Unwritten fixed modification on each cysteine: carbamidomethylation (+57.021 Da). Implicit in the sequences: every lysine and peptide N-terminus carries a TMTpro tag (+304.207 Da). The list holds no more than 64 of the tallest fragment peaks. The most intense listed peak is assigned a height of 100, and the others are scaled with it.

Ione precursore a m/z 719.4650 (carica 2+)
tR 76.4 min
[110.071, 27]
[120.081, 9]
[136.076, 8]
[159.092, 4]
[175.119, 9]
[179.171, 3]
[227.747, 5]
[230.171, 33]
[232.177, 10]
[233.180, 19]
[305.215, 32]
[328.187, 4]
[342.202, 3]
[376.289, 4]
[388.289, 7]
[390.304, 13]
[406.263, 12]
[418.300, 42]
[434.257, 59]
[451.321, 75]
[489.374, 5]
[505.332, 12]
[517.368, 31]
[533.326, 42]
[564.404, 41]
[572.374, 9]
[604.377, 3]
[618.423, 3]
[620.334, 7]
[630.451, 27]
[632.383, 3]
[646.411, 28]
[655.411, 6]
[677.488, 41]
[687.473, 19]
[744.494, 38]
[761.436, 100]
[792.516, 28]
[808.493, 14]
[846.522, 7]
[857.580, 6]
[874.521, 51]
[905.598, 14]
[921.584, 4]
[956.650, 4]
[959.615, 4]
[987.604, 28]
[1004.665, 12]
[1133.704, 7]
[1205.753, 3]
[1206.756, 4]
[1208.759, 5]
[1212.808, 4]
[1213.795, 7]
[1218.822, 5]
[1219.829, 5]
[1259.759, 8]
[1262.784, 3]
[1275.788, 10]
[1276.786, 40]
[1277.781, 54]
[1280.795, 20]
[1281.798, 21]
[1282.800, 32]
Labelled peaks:
mz,ion
451.321,y(1) +K
564.404,y(2) +L
677.488,y(3) +L
792.516,y(4) +D
905.598,y(5) +I
1004.665,y(6) +V
434.257,b(1) +E
533.326,b(2) +V
646.411,b(3) +I
761.436,b(4) +D
874.521,b(5) +L
987.604,b(6) +L
406.263,a(1)
505.332,a(2)
846.522,a(5)
959.615,a(6)
328.187,internal VID
342.202,internal IDL
305.215,tag ion
Plausible peptides:
1. EVIDLLK, probability 98%
PTMs: only the fixed ones; Calculated monoisotopic mass: 1436.9100 Da; Error: +3.8 ppm; Intensity explained: 50%; Bond coverage: 6 of 6; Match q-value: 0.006; Order not shown by the fragments: none

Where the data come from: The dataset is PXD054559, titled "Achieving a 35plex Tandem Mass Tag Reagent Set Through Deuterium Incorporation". Material from Homo sapiens was analysed. The study extends TMTpro isobaric tagging to a 35-plex set by adding deuterium-containing reporter variants, normalising non-deuterated and deuterated channels as separate sub-plexes joined by a bridge channel. The approach was applied to compare protein expression between human cell lines and to a cysteine chemoproteomics experiment for compounds binding Pin1 cysteine-113. Sample details: material: cells. Protease: trypsin. The method of fragmentation was HCD.